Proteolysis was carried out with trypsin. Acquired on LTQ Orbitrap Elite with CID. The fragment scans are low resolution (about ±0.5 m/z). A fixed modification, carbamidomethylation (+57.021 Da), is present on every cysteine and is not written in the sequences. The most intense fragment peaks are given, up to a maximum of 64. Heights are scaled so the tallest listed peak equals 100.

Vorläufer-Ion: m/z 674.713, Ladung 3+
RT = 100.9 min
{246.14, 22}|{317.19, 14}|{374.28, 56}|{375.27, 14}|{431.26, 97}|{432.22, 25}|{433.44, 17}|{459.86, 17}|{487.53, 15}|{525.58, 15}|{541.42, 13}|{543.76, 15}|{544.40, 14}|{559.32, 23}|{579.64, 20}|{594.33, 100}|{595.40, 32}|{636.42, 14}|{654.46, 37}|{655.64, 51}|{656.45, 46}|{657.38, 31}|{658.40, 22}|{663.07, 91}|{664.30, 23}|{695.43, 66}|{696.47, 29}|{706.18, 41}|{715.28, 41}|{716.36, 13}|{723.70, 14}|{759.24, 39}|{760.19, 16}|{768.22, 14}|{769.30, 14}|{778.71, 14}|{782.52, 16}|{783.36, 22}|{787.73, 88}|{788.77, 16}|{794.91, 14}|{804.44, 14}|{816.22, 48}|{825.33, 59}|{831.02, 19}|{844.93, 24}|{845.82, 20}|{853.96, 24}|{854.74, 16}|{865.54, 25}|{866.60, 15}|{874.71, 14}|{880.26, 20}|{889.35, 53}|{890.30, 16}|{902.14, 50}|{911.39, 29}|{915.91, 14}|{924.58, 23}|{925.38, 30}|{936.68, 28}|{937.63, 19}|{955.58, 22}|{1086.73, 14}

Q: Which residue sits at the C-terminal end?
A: R (arginine).

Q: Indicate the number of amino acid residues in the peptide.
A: 20 residues.

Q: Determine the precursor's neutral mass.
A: Computed: 2021.117 Da. Method: (m/z − 1.00728) × 3.

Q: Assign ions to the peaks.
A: y2 +AR at 246.14; y3 +A at 317.19; y4 +G at 374.28; y5 +G at 431.26; y6 +Y at 594.33; y7 +T at 695.43; y8 +K[+42.0106] at 865.54; y9 +A at 936.68; y10^2 +L at 525.58; y15^2 at 768.22; b6 at 559.32; b10^2 at 487.53; b11 +L at 1086.73; b12^2 +A at 579.64; b14^2 +K[+42.0106]T at 715.28; b16^2 +YG at 825.33; b18^2 +GA at 889.35; b19^2 +A at 924.58; b7-H2O at 654.46; b10-H2O at 955.58; b13-H2O^2 at 655.64; b14-H2O^2 at 706.18; b15-H2O^2 at 787.73; b16-H2O^2 at 816.22; y17^2 or b17^2 at 853.96; y4 M+1 at 375.27; y5 M+1 at 432.22; y6 M+1 at 595.40; y7 M+1 at 696.47; y8 M+1 at 866.60; y9 M+1 at 937.63

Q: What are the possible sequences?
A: TTLTAAITTVLAK[+42.0106]TYGGAAR, probability 99%

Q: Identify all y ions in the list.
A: y2, y3, y4, y5, y6, y7, y8, y9, y10 and y15.